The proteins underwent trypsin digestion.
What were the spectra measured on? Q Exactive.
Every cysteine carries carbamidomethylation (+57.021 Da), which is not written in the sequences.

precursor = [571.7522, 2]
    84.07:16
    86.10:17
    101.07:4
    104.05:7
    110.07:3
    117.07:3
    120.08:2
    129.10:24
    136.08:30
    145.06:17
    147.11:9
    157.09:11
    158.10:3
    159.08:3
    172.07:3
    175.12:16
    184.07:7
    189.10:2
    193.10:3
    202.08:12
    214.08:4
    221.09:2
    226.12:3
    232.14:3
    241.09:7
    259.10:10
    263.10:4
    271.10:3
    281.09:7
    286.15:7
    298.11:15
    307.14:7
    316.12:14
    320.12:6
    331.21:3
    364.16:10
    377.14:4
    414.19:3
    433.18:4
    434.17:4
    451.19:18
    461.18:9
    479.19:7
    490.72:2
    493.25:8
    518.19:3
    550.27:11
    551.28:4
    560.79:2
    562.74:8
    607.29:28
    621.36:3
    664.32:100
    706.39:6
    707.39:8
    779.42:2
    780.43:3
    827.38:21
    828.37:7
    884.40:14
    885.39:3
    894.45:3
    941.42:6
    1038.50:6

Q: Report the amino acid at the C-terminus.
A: R, that is, arginine.

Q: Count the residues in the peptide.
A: 14 amino acid residues.

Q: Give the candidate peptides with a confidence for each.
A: SGGGGYGGGGGGFR (confidence 99%)

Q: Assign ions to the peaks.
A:
mz,ion
117.07,a2
120.08,Imm-F
136.08,Imm-Y
145.06,b2
172.07,GGG internal
175.12,y1
184.07,b3-H2O
193.10,GY-CO internal
202.08,b3
221.09,GY internal
241.09,b4-H2O
259.10,b4
298.11,b5-H2O
316.12,b5
414.19,y9++
451.19,a6
461.18,b6-H2O
479.19,b6
493.25,y5
550.27,y6
562.74,p-H2O++
607.29,y7
664.32,y8
827.38,y9
884.40,y10
941.42,y11